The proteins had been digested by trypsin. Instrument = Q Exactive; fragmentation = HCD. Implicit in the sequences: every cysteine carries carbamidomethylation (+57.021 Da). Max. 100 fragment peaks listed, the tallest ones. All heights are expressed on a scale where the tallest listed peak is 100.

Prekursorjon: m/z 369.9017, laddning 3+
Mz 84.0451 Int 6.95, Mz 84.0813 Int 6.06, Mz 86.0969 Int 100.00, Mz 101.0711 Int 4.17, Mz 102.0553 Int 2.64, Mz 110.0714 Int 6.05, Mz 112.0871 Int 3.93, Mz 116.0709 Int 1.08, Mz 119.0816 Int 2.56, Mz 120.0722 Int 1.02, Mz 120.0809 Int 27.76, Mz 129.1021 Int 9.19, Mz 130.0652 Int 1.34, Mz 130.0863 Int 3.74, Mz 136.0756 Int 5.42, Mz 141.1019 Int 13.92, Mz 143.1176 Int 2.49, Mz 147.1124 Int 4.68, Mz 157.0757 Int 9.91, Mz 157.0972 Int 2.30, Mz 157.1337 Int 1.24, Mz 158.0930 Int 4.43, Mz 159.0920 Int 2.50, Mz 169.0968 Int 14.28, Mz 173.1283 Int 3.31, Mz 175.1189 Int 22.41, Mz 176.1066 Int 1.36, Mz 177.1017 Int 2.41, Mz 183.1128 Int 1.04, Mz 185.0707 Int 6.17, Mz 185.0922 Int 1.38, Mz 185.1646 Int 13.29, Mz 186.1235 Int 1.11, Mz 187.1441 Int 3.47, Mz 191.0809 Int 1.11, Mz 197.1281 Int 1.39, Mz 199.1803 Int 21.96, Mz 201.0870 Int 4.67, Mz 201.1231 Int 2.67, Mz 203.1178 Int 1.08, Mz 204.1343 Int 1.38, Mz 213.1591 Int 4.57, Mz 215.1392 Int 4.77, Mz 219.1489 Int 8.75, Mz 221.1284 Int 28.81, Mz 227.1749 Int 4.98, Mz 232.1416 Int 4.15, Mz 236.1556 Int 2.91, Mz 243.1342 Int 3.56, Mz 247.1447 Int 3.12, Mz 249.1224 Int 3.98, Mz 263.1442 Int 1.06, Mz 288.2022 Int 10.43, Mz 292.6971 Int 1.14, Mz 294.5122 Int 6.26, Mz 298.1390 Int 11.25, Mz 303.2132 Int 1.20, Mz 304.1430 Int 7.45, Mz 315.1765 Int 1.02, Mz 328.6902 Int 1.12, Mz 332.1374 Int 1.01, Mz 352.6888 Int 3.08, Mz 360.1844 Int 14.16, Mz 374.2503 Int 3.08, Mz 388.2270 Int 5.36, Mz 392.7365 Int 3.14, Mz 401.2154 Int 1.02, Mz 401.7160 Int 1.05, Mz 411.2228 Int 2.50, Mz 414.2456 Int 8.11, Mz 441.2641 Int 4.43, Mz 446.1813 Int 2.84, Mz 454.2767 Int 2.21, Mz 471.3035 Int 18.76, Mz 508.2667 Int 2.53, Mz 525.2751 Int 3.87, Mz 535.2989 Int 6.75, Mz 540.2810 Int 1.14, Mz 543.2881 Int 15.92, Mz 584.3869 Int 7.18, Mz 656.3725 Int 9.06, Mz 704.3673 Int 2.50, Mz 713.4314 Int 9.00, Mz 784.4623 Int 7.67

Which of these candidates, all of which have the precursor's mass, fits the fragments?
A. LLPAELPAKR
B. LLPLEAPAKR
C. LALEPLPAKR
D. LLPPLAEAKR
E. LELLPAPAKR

Chosen: A (LLPAELPAKR). Series b and y, matched ions: 12 for A, 9 for B, 7 for C, 7 for D and 6 for E.

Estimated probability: 99%
Peak annotations: {"Imm-L/I": 86.0969, "y1": 175.1189, "a2": 199.1803, "y4": 471.3035, "int. PAE": 298.1390, "y6": 713.4314, "y7": 784.4623, "y5": 584.3869, "Imm-E-H2O": 84.0451, "y8³⁺": 294.5122, "Imm-K-NH3": 84.0813, "b2": 227.1749, "y1-NH3": 158.0930, "y8²⁺": 441.2641, "Imm-R-NH3": 112.0871, "y7²⁺": 392.7365, "y3": 374.2503, "y4²⁺": 236.1556, "Imm-E": 102.0553, "int. LPAE": 411.2228, "y4-NH3": 454.2767, "y2": 303.2132, "y5²⁺": 292.6971}